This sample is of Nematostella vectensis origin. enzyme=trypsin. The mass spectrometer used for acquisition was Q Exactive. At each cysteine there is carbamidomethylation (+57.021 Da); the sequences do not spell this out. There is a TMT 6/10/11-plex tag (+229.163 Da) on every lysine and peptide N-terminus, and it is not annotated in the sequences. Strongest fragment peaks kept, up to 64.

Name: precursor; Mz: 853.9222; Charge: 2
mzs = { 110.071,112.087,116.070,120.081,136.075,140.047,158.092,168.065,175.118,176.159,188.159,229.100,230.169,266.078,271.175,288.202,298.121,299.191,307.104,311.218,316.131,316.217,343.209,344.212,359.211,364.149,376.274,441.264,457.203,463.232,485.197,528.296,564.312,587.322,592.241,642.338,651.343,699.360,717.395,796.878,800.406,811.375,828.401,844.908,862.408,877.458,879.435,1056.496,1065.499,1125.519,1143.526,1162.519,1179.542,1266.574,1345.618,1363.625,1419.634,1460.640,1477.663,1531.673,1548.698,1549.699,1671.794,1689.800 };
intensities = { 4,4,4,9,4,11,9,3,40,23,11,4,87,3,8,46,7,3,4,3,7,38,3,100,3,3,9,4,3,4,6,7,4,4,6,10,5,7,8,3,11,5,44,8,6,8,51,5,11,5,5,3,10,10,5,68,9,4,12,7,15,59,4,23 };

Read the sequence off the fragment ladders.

The precursor has m/z 853.9222 and charge 2+, which gives a neutral mass of 1705.830 Da.

y series, C-terminal end first, starting from the mass of water plus a proton (19.018):
y1 175.118: +156.100 = R
y2 288.202: +113.084 = L/I
y4 564.312: +276.110 = a gap that could be E + F
y5 651.343: +87.031 = S
y7 879.435: +228.092 = a gap that could be D + L/I, or E + V, or M + P, or N + N
y? 1065.499: +186.064 = a gap that could be W, or A + D, or E + G
y? 1179.542: +114.043 = N
y? 1266.574: +87.032 = S
y? 1363.625: +97.051 = P
From the last y ion to the whole peptide (MH+): 343.21 = N with the terminal +229.16

b ladder, read from the N-terminal end, beginning with a proton (1.007):
b1 344.212: +343.205 = N with the terminal +229.16
b2 441.264: +97.052 = P
b3 528.296: +87.032 = S
b4 642.338: +114.042 = N
b5 699.360: +57.022 = G
b6 828.401: +129.041 = E
b8 1056.496: +228.095 = a gap that could be D + L/I, or E + V, or M + P, or N + N
b9 1143.526: +87.030 = S
b11 1419.634: +276.108 = a gap that could be E + F
Last b ion to MH+ minus water: 269.19 = a gap that could be L/I + R

Result: NPSNGE[228.095]S[276.108]LR, incomplete where a mass is shown. Any L could be I.

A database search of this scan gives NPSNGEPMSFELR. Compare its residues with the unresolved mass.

Gap 228.095 -> PM (228.093)
Gap 276.108 -> FE (276.111)
The whole peptide comes to 1705.830 Da, against 1705.830 measured.

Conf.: almost certain, 99%
Peak annotations: 344.21 -> b1, 230.17 -> whole tag, 1363.63 -> y12, 879.44 -> y7, 288.20 -> y2, 828.40 -> b6, 175.12 -> y1, 316.22 -> a1, 800.41 -> a6, 1065.50 -> y9, 1266.57 -> y11, 1179.54 -> y10, 642.34 -> b4, 120.08 -> Imm-F, 1419.63 -> b11, 158.09 -> y1-NH3, 844.91 -> precursor-H2O++, 271.18 -> y2-NH3, 298.12 -> internal-PMS-H2O, 316.13 -> internal-PMS, 528.30 -> b3, 699.36 -> b5, 862.41 -> y7-NH3, 592.24 -> internal-PMSFE, 485.20 -> internal-PSNGE, 1056.50 -> b8, 651.34 -> y5, 1143.53 -> b9, 1125.52 -> b9-H2O, 811.38 -> b6-NH3, 1345.62 -> y12-H2O, 112.09 -> Imm-R-NH3, 441.26 -> b2, 229.10 -> internal-PM, 564.31 -> y4, 1162.52 -> y10-NH3, 364.15 -> internal-SFE